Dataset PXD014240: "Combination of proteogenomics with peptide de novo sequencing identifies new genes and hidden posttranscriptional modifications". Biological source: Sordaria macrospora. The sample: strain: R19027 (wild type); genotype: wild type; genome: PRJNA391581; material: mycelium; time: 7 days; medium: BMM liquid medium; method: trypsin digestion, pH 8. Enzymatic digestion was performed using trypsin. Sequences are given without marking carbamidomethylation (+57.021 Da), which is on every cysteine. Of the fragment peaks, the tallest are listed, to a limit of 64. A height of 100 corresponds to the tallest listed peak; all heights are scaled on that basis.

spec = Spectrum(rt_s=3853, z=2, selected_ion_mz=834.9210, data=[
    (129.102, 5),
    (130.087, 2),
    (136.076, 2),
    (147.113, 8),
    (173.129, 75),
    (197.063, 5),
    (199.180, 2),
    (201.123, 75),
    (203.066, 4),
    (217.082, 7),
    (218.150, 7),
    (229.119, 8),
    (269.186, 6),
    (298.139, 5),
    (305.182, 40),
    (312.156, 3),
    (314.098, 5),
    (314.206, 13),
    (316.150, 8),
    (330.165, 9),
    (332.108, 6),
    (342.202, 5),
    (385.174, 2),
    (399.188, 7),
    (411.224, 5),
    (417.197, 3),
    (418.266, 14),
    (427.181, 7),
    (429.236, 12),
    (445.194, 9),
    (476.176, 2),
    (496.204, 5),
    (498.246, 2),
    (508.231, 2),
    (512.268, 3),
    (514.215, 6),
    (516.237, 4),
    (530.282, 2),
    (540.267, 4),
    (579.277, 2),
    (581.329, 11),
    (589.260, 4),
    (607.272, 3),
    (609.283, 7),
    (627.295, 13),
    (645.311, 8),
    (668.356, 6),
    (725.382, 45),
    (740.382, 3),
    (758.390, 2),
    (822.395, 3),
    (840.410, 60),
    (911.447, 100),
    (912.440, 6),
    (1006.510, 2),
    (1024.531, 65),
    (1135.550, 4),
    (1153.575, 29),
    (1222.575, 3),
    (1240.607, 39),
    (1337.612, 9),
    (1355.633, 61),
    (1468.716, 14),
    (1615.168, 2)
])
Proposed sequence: SLLDSELADGSYISAK
Estimated confidence: 0.99
Mods: none
Molecular formula: C72H117N17O28
Bond coverage: 14 of 15
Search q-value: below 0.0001
From protein: Glutamate synthase [NADH] (SMACR_02431, A0A8S8ZNE8)
Neutral mass: 1667.827 Da
Matched peaks: 129.102 y1-H2O+, 130.087 y1-NH3+, 136.076 immonium Y, 147.113 y1+, 173.129 a2+, 201.123 b2+, 203.066 DS internal, 217.082 SE internal, 218.150 y2+, 229.119 LD internal, 298.139 LDS-H2O internal, 305.182 y3+, 312.156 SEL-H2O internal, 314.098 DSE-H2O internal, 314.206 b3+, 316.150 LDS internal, 330.165 SEL internal, 332.108 DSE internal, 342.202 LLD internal, 411.224 b4-H2O+, 418.266 y4+, 429.236 b4+, 445.194 LDSE internal, 581.329 y5+, 627.295 b6-H2O+, 645.311 b6+, 668.356 y6+, 725.382 y7+, 740.382 b7-H2O+, 758.390 b7+, 822.395 y8-H2O+, 840.410 y8+, 911.447 y9+, 1024.531 y10+, 1153.575 y11+, 1240.607 y12+, 1337.612 y13-H2O+, 1355.633 y13+, 1468.716 y14+